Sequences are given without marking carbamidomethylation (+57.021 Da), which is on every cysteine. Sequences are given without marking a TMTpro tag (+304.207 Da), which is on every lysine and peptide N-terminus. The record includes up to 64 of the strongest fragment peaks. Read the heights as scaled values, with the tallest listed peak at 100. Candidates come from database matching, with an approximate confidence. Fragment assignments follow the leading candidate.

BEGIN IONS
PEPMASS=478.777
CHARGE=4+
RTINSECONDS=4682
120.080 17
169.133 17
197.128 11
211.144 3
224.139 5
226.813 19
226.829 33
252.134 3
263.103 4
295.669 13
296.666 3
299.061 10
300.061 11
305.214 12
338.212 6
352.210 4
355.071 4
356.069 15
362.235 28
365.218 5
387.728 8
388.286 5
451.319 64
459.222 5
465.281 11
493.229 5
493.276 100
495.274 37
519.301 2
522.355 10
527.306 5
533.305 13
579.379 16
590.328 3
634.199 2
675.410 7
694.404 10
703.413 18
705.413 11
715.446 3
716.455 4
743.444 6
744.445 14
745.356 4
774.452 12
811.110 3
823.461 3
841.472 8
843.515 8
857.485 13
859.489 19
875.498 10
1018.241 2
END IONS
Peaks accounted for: y1 +K = 451.319; y2 +A = 522.355; y3 +G = 579.379; y4 +D = 694.404; y5 +F = 841.472; y7^2 +PV = 519.301; b1 +G = 362.235; b2 +M = 493.276; b3 +P = 590.328; b4 +I = 703.413; b5 +A = 774.452; b6 +T = 875.498; y5-H2O = 823.461; b6-H2O = 857.485; a2 = 465.281; int(PV-CO) = 169.133; int(PV) = 197.128; int(PI) = 211.144; int(FD) = 263.103; int(PVFD) = 459.222; immonium F = 120.080; cleaved tag = 305.214
Call: GMPIATPVFDGAK, high
Molecular formula: C75[13C]14H144N16[15N]4O23S
Monoisotopic mass: 1911.0785 Da
Residues whose order the peaks leave open: P7-V8

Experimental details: The protease here was trypsin. Instrument | Orbitrap Fusion Lumos.